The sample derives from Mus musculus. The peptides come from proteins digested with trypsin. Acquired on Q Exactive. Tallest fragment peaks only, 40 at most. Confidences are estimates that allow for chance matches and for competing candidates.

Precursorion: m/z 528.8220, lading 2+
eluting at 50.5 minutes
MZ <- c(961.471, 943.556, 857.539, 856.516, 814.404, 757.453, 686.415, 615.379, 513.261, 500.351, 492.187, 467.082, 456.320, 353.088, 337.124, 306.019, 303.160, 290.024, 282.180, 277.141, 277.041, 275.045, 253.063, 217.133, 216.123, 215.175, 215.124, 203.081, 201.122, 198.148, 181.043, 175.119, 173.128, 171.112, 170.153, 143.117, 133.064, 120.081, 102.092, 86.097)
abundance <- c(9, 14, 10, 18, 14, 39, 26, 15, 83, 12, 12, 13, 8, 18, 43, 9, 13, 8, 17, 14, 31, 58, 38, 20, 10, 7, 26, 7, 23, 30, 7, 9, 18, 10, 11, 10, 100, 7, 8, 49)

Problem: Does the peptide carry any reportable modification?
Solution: Modifications to report: none.

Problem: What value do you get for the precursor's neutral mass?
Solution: That works out to 1055.629 Da: (m/z − 1.00728) × 2.

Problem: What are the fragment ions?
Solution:
| m/z | ion |
|---|---|
| 175.119 | y1 +R |
| 500.351 | y4 +LIV |
| 615.379 | y5 +D |
| 686.415 | y6 +A |
| 757.453 | y7 +A |
| 856.516 | y8 +V |
| 943.556 | y9 +S |
| 201.122 | b2 +LS |
| 282.180 | b3-18 |
| 173.128 | a2 |
| 86.097 | immonium L/I |

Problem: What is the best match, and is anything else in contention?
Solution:
#1 LSVAADLIVR: secure, 99%

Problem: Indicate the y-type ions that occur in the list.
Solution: y1, y4, y5, y6, y7, y8 and y9.